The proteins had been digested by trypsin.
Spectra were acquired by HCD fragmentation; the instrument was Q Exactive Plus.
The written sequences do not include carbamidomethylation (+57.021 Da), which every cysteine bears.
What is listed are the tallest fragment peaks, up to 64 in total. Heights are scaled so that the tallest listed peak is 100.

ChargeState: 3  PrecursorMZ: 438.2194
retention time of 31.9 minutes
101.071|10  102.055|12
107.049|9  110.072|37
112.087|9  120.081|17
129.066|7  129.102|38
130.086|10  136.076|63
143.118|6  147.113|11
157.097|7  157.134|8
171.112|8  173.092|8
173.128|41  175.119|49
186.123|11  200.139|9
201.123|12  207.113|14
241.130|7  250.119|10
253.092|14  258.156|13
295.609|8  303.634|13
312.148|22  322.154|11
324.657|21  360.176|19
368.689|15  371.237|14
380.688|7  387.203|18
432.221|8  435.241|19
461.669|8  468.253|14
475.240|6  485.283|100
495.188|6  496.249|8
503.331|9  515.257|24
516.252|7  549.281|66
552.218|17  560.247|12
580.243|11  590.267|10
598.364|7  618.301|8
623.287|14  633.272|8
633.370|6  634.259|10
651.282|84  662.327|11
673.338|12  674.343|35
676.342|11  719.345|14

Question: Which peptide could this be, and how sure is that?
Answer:
- VGDHGNAINIM(+15.99)R (confidence 0.99)

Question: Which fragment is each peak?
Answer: 110.072 imm. H; 112.087 imm. R-NH3; 129.102 a2+; 157.097 b2+; 175.119 y1+; 258.156 y2-CH4SO+; 322.154 y2+; 371.237 y3-CH4SO+; 435.241 y3+; 485.283 y4-CH4SO+; 496.249 b10++; 549.281 y4+; 580.243 b6+; 598.364 y5-CH4SO+; 623.287 a7+; 633.272 b7-H2O+; 634.259 b7-NH3+; 651.282 b7+